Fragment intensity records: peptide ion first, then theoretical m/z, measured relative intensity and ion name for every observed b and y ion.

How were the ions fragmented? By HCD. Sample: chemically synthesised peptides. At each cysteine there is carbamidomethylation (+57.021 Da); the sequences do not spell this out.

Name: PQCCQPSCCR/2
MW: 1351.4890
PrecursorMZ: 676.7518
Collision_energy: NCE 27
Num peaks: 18
175.119 4 y1
226.119 46 b2
335.150 4 y2
386.149 18 b3
495.180 5 y3
546.180 8 b4
564.196 8 y8²⁺
582.212 6 y4
628.225 13 y9²⁺
674.238 21 b5
679.265 100 y5
771.291 2 b6
807.324 15 y6
858.323 2 b7
967.354 27 y7
1127.385 80 y8
1178.385 1 b9
1255.443 7 y9

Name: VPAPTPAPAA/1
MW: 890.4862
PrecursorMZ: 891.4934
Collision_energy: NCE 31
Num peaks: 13
197.128 10 b2
258.145 100 y3
268.166 15 b3
329.182 8 y4
365.218 5 b4
426.235 96 y5
466.266 50 b5
527.282 8 y6
624.335 68 y7
634.356 62 b7
695.372 16 y8
792.425 31 y9
802.446 10 b9

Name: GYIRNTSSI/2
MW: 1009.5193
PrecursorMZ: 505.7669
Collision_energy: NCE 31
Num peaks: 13
132.102 90 y1
219.134 96 y2
221.092 21 b2
302.664 3 b5²⁺
334.176 5 b3
353.188 4 b6²⁺
490.277 21 b4
604.320 15 b5
677.358 68 y6
705.368 44 b6
790.442 62 y7
792.400 97 b7
879.432 100 b8

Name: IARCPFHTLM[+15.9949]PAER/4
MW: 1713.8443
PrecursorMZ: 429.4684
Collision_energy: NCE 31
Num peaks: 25
175.119 28 y1
185.128 3 b2
236.629 12 y4²⁺
299.660 3 b5²⁺
304.162 31 y2
328.501 5 b8³⁺
341.230 3 b3
366.196 3 b9³⁺
375.199 17 y3
415.207 2 b10³⁺
441.724 24 b7²⁺
471.237 4 b12³⁺
472.251 100 y4
485.742 1 y8²⁺
492.248 67 b8²⁺
501.260 8 b4
514.251 6 b13³⁺
534.594 4 y13³⁺
548.790 29 b9²⁺
598.313 1 b5
619.287 4 y5
622.307 23 b10²⁺
732.371 2 y6
745.381 11 b6
882.440 2 b7

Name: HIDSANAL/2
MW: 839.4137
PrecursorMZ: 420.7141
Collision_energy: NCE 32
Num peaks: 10
132.102 80 y1
203.139 27 y2
251.150 56 b2
262.627 6 b5²⁺
355.167 5 b7²⁺
366.177 26 b3
453.209 86 b4
524.246 49 b5
638.289 100 b6
709.326 22 b7

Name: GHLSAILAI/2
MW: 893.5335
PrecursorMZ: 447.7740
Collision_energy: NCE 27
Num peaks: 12
132.102 57 y1
195.088 7 b2
203.139 50 y2
290.166 4 b6²⁺
308.172 11 b3
316.223 1 y3
346.708 4 b7²⁺
395.204 3 b4
466.241 25 b5
579.325 100 b6
692.409 64 b7
763.446 25 b8